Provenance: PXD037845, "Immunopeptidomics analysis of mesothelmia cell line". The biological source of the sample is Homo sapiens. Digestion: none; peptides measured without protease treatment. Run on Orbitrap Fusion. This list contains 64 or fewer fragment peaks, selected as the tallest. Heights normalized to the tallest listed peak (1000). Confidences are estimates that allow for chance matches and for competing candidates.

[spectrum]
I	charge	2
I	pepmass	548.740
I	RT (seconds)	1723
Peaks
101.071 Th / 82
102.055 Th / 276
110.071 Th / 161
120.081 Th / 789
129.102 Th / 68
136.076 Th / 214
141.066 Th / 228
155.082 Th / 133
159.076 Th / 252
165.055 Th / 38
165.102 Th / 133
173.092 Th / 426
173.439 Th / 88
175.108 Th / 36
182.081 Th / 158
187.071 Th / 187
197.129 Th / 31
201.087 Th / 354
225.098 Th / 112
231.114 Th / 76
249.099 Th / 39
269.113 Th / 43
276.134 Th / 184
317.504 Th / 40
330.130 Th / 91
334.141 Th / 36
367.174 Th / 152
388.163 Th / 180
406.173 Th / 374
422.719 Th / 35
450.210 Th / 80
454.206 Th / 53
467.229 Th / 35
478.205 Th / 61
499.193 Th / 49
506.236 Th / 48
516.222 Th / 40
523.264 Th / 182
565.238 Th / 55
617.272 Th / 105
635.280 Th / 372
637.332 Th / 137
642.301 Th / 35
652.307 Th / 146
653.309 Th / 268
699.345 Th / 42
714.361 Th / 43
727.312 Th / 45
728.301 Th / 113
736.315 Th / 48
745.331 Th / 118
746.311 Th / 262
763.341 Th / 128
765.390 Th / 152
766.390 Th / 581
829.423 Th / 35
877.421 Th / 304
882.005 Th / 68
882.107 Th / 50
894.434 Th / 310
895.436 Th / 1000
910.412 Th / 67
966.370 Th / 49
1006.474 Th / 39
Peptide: GEFQTQHSY
Match probability: 0.99
Chemical formula: C48H65N13O17; Calculated mass: 1095.4621 Da; Matched intensity: 40%; Cleavages seen: 6 of 8; Taxon: Homo sapiens; Order taken from the database: G1-E2, T5-Q6
Explained peaks: 101.07 -> imm. Q, 102.06 -> imm. E, 110.07 -> imm. H, 120.08 -> imm. F, 136.08 -> imm. Y, 159.08 -> a2, 182.08 -> y1, 187.07 -> b2, 269.11 -> y2, 334.14 -> b3, 367.17 -> int(TQH), 388.16 -> y3-H2O, 406.17 -> y3, 454.21 -> int(TQHS), 516.22 -> y4-H2O, 617.27 -> y5-H2O, 635.28 -> y5, 745.33 -> y6-H2O, 746.31 -> y6-NH3, 763.34 -> y6, 910.41 -> y7
Probably mixed in: AEELERQGY [z=2] - 201.09 -> b2, 330.13 -> b3, 523.26 -> y4, 652.31 -> y5, 765.39 -> y6, 894.43 -> y7